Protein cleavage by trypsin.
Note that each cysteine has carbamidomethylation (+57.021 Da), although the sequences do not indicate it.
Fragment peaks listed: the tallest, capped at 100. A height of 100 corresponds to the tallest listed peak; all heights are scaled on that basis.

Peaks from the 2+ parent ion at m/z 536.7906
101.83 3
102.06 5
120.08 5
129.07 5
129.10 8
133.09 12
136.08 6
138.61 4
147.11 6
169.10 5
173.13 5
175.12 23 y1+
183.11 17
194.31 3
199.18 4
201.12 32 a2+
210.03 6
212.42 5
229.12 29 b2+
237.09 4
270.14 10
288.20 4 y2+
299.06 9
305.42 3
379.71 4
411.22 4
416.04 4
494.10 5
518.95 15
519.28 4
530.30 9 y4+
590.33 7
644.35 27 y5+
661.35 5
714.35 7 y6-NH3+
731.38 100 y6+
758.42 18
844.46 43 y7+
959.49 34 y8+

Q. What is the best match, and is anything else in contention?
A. LDISNNQLR 99%

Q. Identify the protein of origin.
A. Leucine-rich repeat transmembrane protein FLRT2 (Flrt2, Q8BLU0, Mus musculus), residues 281 to 289 (other genes whose proteins hold it: 1).